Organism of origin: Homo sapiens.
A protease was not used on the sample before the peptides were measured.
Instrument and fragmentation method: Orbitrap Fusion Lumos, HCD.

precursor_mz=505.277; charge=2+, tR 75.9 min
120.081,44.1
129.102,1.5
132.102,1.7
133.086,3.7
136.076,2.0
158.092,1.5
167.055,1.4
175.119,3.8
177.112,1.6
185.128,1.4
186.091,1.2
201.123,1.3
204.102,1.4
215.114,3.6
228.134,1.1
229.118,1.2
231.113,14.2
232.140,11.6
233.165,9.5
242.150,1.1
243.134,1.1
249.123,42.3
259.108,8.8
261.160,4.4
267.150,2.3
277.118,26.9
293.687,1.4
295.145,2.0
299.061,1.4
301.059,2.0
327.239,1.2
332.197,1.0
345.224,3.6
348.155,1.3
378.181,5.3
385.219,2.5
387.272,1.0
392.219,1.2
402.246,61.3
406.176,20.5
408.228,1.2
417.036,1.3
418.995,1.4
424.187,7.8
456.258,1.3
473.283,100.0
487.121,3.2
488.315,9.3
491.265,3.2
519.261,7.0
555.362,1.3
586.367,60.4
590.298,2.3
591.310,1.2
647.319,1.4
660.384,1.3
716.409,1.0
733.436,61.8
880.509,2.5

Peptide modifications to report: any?
No.

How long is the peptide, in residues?
Its length is 9 residues.

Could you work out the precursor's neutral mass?
M = (m/z − 1.00728) × 2 = 1008.539 Da.

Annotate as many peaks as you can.
y1 +R (175.12), y2 +G (232.14), y3 +I (345.22), y4 +G (402.25), y5 +A (473.28), y6 +L (586.37), y6(2+) (293.69), y7 +F (733.44), y8 +F (880.51), b2 +EF (277.12), b3 +F (424.19), y1-17 (158.09), y2-17 (215.11), y4-17 (385.22), y5-17 (456.26), y7-17 (716.41), b2-18 (259.11), b3-18 (406.18), b4-18 (519.26), b5-18 (590.30), b6-18 (647.32), a2 (249.12), internal LA (185.13), internal GIG (228.13), internal FL-28 (233.17), internal LAG (242.15), internal FL (261.16), internal FF-28 (267.15), internal FF (295.15), internal FLA (332.20), internal FFL (408.23), imm(F) (120.08)

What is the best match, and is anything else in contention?
  EFFLAGIGR 0.99